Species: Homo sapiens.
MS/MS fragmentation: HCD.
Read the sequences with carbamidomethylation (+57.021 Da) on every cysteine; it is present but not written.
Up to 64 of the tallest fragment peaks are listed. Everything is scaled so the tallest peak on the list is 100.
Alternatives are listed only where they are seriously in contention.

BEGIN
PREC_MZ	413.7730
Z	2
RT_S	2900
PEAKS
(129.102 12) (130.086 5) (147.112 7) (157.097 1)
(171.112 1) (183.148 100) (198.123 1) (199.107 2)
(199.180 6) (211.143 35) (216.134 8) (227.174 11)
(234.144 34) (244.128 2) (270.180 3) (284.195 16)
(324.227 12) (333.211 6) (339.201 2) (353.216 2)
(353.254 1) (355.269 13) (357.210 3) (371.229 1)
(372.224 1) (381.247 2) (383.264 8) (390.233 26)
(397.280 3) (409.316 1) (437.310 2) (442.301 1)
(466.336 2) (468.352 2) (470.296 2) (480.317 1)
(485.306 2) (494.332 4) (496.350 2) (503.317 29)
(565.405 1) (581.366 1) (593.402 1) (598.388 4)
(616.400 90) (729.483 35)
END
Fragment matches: 183.148 a2; 616.400 y6; 211.143 b2; 729.483 y7; 234.144 y2; 503.317 y5; 390.233 y4; 284.195 LLG internal; 129.102 y1-H2O; 324.227 b3; 227.174 IL internal; 383.264 LLGV internal; 216.134 y2-H2O; 147.112 y1; 333.211 y3; 199.180 IL-CO internal; 130.086 y1-NH3; 494.332 b5; 598.388 y6-H2O; 270.180 LGV internal; 357.210 LGVS internal; 397.280 ILLG internal; 244.128 GVS internal; 485.306 y5-H2O; 437.310 b4; 466.336 a5; 372.224 y4-H2O; 409.316 a4; 171.112 LG internal; 565.405 a6; 593.402 b6; 157.097 GV internal
Putative peptide: PILLGVSK (0.99)
Modified residues: none; Chemical formula: C39H71N9O10; Theoretical neutral mass: 825.5324 Da; Precursor mass error: -1.1 ppm; Backbone bonds with an ion: 7 of 7; Organism: Homo sapiens